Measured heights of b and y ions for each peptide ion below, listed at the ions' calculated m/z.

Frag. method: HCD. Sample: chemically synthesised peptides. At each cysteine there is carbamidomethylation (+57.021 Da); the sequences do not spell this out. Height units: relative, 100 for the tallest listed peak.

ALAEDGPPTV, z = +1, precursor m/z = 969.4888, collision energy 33
{185.128, 7.0} (b2)
{219.134, 3.0} (y2)
{256.166, 4.0} (b3)
{316.187, 20.0} (y3)
{413.239, 100.0} (y4)
{470.261, 7.0} (y5)
{557.257, 2.0} (b6)
{654.309, 1.0} (b7)

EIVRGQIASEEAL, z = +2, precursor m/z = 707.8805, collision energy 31
{132.102, 35.0} (y1)
{203.139, 46.0} (y2)
{243.134, 58.0} (b2)
{332.182, 7.0} (y3)
{342.202, 9.0} (b3)
{398.737, 10.0} (b7++)
{434.256, 19.0} (b8++)
{461.224, 3.0} (y4)
{477.772, 17.0} (b9++)
{498.303, 8.0} (b4)
{542.293, 13.0} (b10++)
{548.256, 3.0} (y5)
{555.325, 4.0} (b5)
{606.815, 14.0} (b11++)
{619.293, 4.0} (y6)
{642.333, 3.0} (b12++)
{683.383, 28.0} (b6)
{796.468, 59.0} (b7)
{867.505, 100.0} (b8)
{954.537, 43.0} (b9)
{1083.579, 62.0} (b10)
{1172.627, 9.0} (y11)
{1212.622, 55.0} (b11)
{1283.659, 14.0} (b12)

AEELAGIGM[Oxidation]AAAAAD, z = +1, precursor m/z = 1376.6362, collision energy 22
{514.251, 2.0} (b5)
{571.272, 6.0} (b6)
{636.266, 8.0} (y7)
{684.356, 25.0} (b7)
{693.287, 58.0} (y8)
{741.378, 7.0} (b8)
{806.371, 9.0} (y9)
{863.393, 43.0} (y10)
{888.413, 23.0} (b9)
{934.430, 17.0} (y11)
{959.450, 36.0} (b10)
{1030.487, 64.0} (b11)
{1047.514, 8.0} (y12)
{1101.525, 88.0} (b12)
{1172.562, 100.0} (b13)
{1176.557, 4.0} (y13)
{1243.599, 77.0} (b14)